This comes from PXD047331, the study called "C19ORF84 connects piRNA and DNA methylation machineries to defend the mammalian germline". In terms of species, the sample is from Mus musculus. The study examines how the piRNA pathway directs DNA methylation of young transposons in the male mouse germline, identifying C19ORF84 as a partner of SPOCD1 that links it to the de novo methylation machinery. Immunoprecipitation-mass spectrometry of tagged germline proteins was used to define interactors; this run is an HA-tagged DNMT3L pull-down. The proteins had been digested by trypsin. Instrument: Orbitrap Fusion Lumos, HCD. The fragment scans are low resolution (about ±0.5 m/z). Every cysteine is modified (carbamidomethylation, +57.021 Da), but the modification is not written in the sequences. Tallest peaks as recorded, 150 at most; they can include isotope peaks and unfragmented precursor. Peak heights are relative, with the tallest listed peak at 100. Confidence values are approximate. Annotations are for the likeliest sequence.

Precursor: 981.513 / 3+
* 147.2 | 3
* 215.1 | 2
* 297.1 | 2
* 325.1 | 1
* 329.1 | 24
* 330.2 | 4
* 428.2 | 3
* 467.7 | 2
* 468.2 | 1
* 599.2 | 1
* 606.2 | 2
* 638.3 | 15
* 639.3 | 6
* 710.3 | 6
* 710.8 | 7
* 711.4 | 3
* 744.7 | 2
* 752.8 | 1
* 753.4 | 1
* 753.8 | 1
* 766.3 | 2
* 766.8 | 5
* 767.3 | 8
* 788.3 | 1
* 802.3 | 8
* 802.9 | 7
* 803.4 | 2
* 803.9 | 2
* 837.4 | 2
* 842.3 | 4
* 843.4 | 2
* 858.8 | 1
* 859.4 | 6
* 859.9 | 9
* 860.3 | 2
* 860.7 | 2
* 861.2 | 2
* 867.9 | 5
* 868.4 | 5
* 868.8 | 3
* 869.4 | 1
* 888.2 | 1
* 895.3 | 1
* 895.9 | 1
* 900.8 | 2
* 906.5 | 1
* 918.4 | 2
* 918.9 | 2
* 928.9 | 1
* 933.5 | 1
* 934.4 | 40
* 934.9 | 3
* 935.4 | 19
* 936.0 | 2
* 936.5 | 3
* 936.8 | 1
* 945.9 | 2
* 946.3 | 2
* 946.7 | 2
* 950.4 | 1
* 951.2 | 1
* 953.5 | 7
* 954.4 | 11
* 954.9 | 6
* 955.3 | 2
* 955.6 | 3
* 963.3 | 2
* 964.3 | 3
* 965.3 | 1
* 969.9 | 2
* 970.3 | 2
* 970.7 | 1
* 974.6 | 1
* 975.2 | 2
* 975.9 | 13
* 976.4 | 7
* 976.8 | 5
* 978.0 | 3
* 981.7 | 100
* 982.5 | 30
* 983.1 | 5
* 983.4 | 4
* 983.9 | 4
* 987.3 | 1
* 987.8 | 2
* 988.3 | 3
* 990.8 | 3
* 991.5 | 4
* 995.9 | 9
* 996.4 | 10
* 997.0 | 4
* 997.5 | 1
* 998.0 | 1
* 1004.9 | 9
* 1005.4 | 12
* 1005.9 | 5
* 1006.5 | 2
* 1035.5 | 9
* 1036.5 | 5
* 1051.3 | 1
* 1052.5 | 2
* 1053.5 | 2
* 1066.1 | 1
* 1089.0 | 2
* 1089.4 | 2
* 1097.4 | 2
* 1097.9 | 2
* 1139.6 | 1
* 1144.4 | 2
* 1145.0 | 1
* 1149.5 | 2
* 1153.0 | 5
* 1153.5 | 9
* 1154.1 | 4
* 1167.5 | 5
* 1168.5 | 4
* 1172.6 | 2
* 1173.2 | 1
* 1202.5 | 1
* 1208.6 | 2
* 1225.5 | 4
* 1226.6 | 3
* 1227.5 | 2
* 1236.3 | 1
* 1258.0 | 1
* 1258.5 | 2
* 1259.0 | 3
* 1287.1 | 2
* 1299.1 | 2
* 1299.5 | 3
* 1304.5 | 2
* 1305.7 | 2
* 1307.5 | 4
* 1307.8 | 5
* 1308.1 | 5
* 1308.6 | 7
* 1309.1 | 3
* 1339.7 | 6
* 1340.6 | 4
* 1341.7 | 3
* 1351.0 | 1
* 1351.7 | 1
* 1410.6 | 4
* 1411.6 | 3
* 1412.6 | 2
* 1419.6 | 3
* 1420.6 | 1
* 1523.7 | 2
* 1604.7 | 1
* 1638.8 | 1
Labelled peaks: 329.1 is y3, 428.2 is y4, 638.3 is y6, 766.3 is y7, 837.4 is y8, 934.4 is y9, 1035.5 is y10, 1225.5 is y11, 1339.7 is y12, 1410.6 is y13, 1523.7 is y14, 1638.8 is y15, 1172.6 is y21++, 599.2 is b5, 842.3 is b7, 1052.5 is b9, 1167.5 is b10, 1419.6 is b12, 710.8 is b12++, 767.3 is b13++, 802.3 is b14++, 859.9 is b15++, 954.4 is b16++, 1005.4 is b17++, 1089.0 is b19++, 1153.5 is b20++, 1258.0 is b22++, 1308.1 is b23++, 1208.6 is y11-NH3, 995.9 is b17-H2O++, 639.3 is y6 M+1, 843.4 is b7 M+1, 1036.5 is y10 M+1, 1053.5 is b9 M+1, 1168.5 is b10 M+1, 1226.6 is y11 M+1, 1340.6 is y12 M+1, 1411.6 is y13 M+1, 1420.6 is b12 M+1
Assignment: LEQEVSRPIDHDLANW[Trp->Kynurenin]TPAQPLVPGR
Confidence: 0.90
Modified residues: oxidation to kynurenine on W16 | Monoisotopic mass: 2941.5046 Da | Cleavages seen: 16 of 25 | Species: Mus musculus | Order not fixed by the main ion series: L1-V5, S6-R7, P8-I9, P21-L22, P24-R26